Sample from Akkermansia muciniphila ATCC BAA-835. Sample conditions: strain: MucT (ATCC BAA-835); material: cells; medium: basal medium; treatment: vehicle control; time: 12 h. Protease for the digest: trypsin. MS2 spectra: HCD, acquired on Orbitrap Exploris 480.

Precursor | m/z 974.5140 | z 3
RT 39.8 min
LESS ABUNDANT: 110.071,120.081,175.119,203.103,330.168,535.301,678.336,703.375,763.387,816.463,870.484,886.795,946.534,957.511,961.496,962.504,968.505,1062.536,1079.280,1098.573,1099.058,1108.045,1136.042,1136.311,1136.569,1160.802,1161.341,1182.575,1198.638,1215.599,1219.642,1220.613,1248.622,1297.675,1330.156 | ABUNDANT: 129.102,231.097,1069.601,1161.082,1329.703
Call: MNRILEISPEDGVAVVEPGVITADLQR - very likely, 90%
Elemental formula: C126H213N35O42S
Calculated mass: 2920.5328 Da
Precursor error: -4.3 ppm
Intensity explained: 35%
Bonds covered: 9 of 26
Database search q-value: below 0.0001
From protein: FAD linked oxidase domain protein (Amuc_1466, B2UL15)
Position in protein: 90-116
Organism: Akkermansia muciniphila
Order not fixed by the main ion series: M1-I7, P9-G12, V13-A14, P18-V20, T22-Q26
Matched peaks:
175.119  y1
330.168  EIS internal
535.301  y10 2+
678.336  b12 2+
703.375  y6
763.387  b14 2+
816.463  y7
870.484  b7
957.511  b8
968.505  prec-H2O 3+
1069.601  y10
1198.638  y11
1329.703  y25-H2O 2+